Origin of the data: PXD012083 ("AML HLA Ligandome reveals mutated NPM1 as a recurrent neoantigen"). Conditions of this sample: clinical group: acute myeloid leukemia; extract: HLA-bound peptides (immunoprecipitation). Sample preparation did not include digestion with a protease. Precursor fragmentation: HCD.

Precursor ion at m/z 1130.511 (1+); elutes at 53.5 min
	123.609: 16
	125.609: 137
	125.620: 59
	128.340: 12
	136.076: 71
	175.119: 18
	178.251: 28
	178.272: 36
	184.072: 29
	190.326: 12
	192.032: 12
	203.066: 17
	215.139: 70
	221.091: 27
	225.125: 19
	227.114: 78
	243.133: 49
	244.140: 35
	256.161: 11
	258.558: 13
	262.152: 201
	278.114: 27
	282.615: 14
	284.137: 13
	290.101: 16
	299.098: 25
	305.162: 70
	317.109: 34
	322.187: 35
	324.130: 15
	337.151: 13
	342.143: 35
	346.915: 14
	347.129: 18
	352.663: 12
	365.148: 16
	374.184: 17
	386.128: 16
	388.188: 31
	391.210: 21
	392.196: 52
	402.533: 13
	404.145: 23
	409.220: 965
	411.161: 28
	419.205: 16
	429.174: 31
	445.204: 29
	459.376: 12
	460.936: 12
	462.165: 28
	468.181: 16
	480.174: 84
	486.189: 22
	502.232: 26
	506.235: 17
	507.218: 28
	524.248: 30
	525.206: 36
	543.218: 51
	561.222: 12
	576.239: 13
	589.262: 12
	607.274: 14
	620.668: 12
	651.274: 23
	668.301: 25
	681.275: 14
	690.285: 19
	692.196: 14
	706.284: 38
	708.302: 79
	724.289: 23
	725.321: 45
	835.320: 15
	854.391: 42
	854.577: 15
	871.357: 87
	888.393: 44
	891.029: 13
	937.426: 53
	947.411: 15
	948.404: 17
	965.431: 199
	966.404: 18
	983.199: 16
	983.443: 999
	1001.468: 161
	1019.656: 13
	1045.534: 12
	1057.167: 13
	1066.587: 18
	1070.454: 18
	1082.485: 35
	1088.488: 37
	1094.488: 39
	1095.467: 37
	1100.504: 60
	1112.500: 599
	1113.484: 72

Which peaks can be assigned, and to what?
y_2 +RF: 322.187
y_3 +S: 409.220
y_4 +D: 524.248
y_6 +GS: 668.301
y_7 +G: 725.321
y_8 +Y: 888.393
y_9 +I: 1001.468
b_2 +EI: 243.133
b_6: 607.274
b_9 +DSR: 965.431
y_3-H2O: 391.210
y_4-H2O: 506.235
y_6-NH3: 651.274
y_7-NH3: 708.302
y_8-NH3: 871.357
b_5-H2O: 502.232
b_6-H2O: 589.262
b_9-H2O: 947.411
b_9-NH3: 948.404
a_2: 215.139
prec-H2O: 1112.500
prec-NH3: 1113.484
int SD: 203.066
int YG: 221.091
int SR: 244.140
int YGG: 278.114
int SDS: 290.101
int GGSD: 317.109
int YGGS: 365.148
imm. Y: 136.076

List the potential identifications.
EIYGGSDSRF (confident, 99%)

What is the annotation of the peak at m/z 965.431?
Identity of m/z 965.431: b_9 - the first 9 residues (EIYGGSDSR), charge 1+.